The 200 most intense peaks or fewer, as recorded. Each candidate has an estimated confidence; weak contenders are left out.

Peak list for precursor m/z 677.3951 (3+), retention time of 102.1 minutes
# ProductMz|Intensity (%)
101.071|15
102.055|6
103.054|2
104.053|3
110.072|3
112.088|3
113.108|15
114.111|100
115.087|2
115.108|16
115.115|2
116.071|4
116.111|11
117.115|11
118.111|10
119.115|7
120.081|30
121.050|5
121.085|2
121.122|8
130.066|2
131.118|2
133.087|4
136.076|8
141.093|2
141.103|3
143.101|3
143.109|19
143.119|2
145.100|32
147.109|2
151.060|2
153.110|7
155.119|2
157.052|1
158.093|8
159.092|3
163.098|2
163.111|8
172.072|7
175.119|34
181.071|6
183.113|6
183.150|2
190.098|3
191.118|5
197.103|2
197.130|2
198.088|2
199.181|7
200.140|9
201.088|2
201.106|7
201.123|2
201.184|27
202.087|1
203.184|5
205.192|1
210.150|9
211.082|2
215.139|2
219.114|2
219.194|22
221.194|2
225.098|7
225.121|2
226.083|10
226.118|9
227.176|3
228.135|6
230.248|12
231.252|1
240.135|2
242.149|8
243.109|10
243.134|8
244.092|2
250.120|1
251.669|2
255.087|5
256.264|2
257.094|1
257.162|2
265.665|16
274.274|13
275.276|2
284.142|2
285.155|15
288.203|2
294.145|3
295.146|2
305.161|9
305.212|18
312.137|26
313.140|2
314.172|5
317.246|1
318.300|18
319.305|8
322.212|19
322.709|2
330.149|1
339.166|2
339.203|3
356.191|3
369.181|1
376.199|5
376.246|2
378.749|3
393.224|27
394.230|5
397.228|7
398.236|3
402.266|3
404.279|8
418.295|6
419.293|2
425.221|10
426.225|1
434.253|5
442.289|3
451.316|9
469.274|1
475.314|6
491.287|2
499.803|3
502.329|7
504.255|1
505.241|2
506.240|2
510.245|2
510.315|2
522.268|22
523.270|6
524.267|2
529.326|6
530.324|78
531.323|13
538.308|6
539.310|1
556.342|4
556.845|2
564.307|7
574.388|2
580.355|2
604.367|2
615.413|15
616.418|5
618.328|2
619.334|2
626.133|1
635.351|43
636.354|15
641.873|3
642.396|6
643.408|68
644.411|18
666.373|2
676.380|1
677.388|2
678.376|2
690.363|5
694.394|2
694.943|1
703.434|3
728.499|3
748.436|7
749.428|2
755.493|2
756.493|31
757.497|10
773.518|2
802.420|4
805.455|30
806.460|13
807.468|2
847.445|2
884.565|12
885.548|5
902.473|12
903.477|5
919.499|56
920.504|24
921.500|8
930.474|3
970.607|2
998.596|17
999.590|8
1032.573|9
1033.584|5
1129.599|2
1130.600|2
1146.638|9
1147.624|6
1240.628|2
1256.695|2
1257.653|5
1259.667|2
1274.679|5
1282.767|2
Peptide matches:
#1 (+304.21)-PQLLQNINGIIEAFR, probability 0.99
Mods: an iTRAQ 8-plex tag on the N-terminus
Molecular formula: C85[13C]7H152N25[15N]O25
Monoisotopic mass: 2029.1627 Da
Precursor error: +0.4 ppm
Matched intensity: 59%
Bonds covered: 12 of 14
Protein's organism: Homo sapiens
Residues whose order the peaks leave open: Q5-N6, A13-F14
Marked peaks: 101.07 [Imm-Q]; 102.06 [Imm-E]; 112.09 [Imm-R-NH3]; 113.11 [tag reporter]; 114.11 [tag reporter]; 115.11 [tag reporter]; 115.12 [tag reporter]; 116.11 [tag reporter]; 117.12 [tag reporter]; 118.11 [tag reporter]; 119.12 [tag reporter]; 121.12 [tag reporter]; 158.09 [y1-NH3]; 172.07 [internal NG]; 175.12 [y1]; 191.12 [internal AF-CO]; 199.18 [internal LL-CO]; 200.14 [internal NI-CO]; 201.09 [internal EA]; 215.14 [internal IE-CO]; 219.11 [internal AF]; 225.12 [internal IE-H2O]; 227.18 [internal LL]; 228.14 [internal NI]; 242.15 [internal QL]; 243.11 [internal QN]; 243.13 [internal IE]; 285.16 [internal ING]; 305.16 [y2-NH3]; 305.21 [intact tag]; 314.17 [internal IEA]; 356.19 [internal LQN]; 376.20 [y3-NH3]; 393.22 [y3]; 394.23 [y3 13C]; 402.27 [b1]; 469.27 [internal LLQN]; 502.33 [a2]; 504.26 [y4-H2O]; 505.24 [y4-NH3]; 522.27 [y4]; 523.27 [y4 13C]; 530.32 [b2]; 531.32 [b2 13C]; 615.41 [a3]; 616.42 [a3 13C]; 618.33 [y5-NH3]; 635.35 [y5]; 636.35 [y5 13C]; 643.41 [b3]; 644.41 [b3 13C]; 694.39 [y12 2+]; 728.50 [a4]; 748.44 [y6]; 756.49 [b4]; 757.50 [b4 13C]; 805.46 [y7]; 806.46 [y7 13C]; 807.47 [y7 13C2]; 902.47 [y8-NH3]; 903.48 [y8-NH3 13C]; 919.50 [y8]; 920.50 [y8 13C]; 921.50 [y8 13C2]; 998.60 [b6]; 1129.60 [y10-NH3]; 1130.60 [y10-NH3 13C]; 1257.65 [y11-NH3]; 1274.68 [y11]

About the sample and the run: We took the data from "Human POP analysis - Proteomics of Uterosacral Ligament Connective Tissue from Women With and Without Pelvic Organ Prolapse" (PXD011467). Derived from Homo sapiens. Digestion was done with trypsin. Instrument: Q Exactive.